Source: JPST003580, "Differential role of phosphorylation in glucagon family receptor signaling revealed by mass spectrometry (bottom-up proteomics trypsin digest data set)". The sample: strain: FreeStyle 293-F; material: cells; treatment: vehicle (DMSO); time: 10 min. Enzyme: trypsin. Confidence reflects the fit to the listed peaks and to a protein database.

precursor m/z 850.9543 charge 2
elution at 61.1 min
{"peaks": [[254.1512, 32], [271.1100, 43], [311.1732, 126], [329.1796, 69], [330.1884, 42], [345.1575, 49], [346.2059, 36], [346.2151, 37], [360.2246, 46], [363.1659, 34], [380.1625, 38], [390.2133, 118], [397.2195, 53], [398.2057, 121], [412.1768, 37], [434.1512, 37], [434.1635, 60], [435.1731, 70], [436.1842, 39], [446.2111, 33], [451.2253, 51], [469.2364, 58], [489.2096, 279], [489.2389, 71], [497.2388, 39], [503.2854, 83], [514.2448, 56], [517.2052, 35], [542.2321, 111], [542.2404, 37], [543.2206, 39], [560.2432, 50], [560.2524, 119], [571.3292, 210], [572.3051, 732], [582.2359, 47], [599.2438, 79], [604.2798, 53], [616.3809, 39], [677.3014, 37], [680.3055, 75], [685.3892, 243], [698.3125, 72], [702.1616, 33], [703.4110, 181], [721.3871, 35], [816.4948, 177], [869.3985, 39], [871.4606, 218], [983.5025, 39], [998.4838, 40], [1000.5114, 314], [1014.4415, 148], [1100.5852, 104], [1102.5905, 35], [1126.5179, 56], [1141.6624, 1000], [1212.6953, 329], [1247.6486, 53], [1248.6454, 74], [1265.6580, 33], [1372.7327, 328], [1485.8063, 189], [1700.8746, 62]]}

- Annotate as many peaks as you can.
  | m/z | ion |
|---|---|
| 311.1732 | b3-H2O |
| 329.1796 | b3 |
| 345.1575 | int LC[+57.0215]A |
| 390.2133 | y3 |
| 489.2096 | b4 |
| 503.2854 | y4 |
| 542.2404 | b5-H2O |
| 543.2206 | b5-NH3 |
| 560.2524 | b5 |
| 571.3292 | y10²⁺ |
| 616.3809 | y5 |
| 685.3892 | y6-H2O |
| 703.4110 | y6 |
| 816.4948 | y7 |
| 998.4838 | b9 |
| 1141.6624 | y10 |
| 1212.6953 | y11 |
| 1372.7327 | y12 |
| 1485.8063 | y13 |

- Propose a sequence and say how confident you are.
  NTLC[+57.0215]APEVISLINTR, secure, 99%

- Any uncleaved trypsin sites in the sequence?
  No site was missed.